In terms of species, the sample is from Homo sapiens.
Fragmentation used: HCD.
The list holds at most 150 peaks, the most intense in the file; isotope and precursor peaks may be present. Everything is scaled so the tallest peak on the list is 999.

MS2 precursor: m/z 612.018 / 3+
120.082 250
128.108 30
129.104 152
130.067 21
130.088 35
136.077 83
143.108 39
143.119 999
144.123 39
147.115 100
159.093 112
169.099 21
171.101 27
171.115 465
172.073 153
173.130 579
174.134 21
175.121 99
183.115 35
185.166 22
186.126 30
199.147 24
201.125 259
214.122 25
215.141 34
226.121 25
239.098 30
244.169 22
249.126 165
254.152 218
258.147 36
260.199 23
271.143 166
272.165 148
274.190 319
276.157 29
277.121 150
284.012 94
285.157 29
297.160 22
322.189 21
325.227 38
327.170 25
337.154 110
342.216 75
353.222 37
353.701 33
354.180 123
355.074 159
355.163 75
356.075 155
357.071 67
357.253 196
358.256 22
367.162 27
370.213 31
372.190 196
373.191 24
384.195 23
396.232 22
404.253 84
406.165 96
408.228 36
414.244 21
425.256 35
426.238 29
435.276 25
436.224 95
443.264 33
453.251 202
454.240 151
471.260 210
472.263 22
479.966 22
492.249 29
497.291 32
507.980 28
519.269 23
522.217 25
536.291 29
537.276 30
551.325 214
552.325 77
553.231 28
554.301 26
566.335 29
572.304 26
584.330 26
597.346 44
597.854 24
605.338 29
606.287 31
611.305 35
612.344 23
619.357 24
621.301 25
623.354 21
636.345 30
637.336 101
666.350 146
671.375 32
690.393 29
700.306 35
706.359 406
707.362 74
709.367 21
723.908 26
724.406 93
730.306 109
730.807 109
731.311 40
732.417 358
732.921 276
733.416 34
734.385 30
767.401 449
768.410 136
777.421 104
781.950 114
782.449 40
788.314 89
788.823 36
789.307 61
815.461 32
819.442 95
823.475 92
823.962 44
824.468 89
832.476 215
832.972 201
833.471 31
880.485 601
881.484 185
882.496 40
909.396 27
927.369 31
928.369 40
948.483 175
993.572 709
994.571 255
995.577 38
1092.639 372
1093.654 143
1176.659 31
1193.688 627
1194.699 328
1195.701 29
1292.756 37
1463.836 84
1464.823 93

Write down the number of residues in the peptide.
It contains 17 residues.

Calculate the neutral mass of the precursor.
Using (m/z − 1.00728) × 3, the mass is 1833.032 Da.

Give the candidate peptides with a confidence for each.
AVTVGNVTVIITDFKEK - 99%

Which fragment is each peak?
[(147.12, "y1"), (276.16, "y2"), (404.25, "y3"), (551.33, "y4"), (666.35, "y5"), (767.40, "y6"), (880.49, "y7"), (993.57, "y8"), (497.29, "y8 2+"), (1092.64, "y9"), (1193.69, "y10"), (597.35, "y10 2+"), (1292.76, "y11"), (1463.84, "y13"), (732.42, "y13 2+"), (781.95, "y14 2+"), (832.48, "y15 2+"), (171.12, "b2"), (272.17, "b3"), (129.10, "y1-H2O"), (130.09, "y1-NH3"), (258.15, "y2-H2O"), (1176.66, "y10-NH3"), (723.91, "y13-NH3 2+"), (823.96, "y15-NH3 2+"), (254.15, "b3-H2O"), (353.22, "b4-H2O"), (623.35, "b7-H2O"), (724.41, "b8-H2O"), (823.48, "b9-H2O"), (824.47, "b9-NH3"), (143.12, "a2"), (244.17, "a3"), (172.07, "internal GN"), (173.13, "internal VT-CO"), (183.12, "internal VT-H2O"), (186.13, "internal NV-CO"), (201.13, "internal VT"), (214.12, "internal NV"), (215.14, "internal IT"), (271.14, "internal VGN"), (370.21, "internal VGNV"), (372.19, "internal TVGN"), (492.25, "internal TDFK"), (120.08, "imm F"), (144.12, "a2 M+1"), (174.13, "internal VT-CO M+1"), (373.19, "internal TVGN M+1"), (552.33, "y4 M+1"), (597.85, "y10 2+ M+1"), (732.92, "y13 2+ M+1"), (733.42, "y13 2+ M+2"), (768.41, "y6 M+1"), (782.45, "y14 2+ M+1"), (832.97, "y15 2+ M+1"), (833.47, "y15 2+ M+2"), (881.48, "y7 M+1"), (994.57, "y8 M+1"), (995.58, "y8 M+2"), (1194.70, "y10 M+1"), (1195.70, "y10 M+2")]